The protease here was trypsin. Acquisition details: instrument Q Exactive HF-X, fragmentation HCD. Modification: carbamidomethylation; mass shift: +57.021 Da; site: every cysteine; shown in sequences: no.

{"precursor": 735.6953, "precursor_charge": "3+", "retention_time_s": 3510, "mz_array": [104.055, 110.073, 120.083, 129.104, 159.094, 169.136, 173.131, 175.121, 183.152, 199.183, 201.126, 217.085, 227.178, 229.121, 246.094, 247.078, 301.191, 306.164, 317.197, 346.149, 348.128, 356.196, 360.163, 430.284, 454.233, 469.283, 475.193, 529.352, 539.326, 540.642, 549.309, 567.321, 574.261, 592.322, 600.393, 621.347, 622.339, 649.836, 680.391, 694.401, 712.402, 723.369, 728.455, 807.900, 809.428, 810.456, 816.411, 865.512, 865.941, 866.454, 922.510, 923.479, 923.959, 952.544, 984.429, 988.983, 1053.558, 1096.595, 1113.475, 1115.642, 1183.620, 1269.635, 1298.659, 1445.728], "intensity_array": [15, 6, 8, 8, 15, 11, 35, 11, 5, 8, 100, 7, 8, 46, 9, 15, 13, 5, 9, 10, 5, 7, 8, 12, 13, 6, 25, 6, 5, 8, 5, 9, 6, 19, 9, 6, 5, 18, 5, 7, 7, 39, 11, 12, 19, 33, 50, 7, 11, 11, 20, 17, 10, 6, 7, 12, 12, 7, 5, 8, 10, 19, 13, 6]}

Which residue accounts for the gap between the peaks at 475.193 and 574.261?
Gap: 99.068 | Match: valine (V) | Residue mass: 99.068

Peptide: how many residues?
The peptide is 20 residues long.

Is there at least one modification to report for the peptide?
Negative.

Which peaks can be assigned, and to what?
y1+	175.121
y3+	317.197
y4+	430.284
y5+	529.352
y6+	600.393
y7+	728.455
y8+	865.512
y9+	952.544
y11+	1096.595
y12++	592.322
y13+	1298.659
y13++	649.836
y14+	1445.728
y14++	723.369
y15++	816.411
y16++	865.941
y18++	988.983
b2+	229.121
b3+	360.163
b4+	475.193
b5+	574.261
y15-NH3++	807.900
a2+	201.126
int(MD)	247.078
int(MDV)	346.149
immonium M	104.055
immonium H	110.073
immonium F	120.083
immonium W	159.094

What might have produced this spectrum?
DIMDVWFDSGSSHQAVLAAR
Estimated probability: 0.99
Next best: none close